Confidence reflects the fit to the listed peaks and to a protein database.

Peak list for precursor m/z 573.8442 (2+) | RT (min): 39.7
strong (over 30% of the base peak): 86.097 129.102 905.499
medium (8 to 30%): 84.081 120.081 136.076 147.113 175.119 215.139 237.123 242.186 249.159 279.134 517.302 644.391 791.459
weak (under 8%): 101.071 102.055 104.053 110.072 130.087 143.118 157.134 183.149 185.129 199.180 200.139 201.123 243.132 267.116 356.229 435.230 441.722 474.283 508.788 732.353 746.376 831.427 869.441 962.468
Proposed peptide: IKNFGIWLR, 99%
Monoisotopic mass: 1145.6709 Da | Intensity explained: 45% | Bonds covered: 6 of 8 | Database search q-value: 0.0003 | Protein match: Large ribosomal subunit protein eL20 (PSYICH_LOCUS14733, A0A9P0D837) | Species: Psylliodes chrysocephalus | Measured neutral mass: 1145.674 Da
Explained peaks: [(84.081, "immonium K-NH3"), (86.097, "immonium L/I"), (120.081, "immonium F"), (175.119, "y(1)"), (242.186, "b(2)"), (356.229, "b(3)"), (474.283, "y(3)"), (508.788, "y(8)-NH3(2+)"), (517.302, "y(8)(2+)"), (644.391, "y(5)"), (791.459, "y(6)"), (905.499, "y(7)")]

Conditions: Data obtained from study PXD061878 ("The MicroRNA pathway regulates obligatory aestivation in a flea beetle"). The sample originates from Psylliodes chrysocephalus. Sample conditions: material: whole body, adult females (pool of 4). Protein digestion was performed with trypsin. For these measurements the instrument was Q Exactive and fragmentation was done by HCD.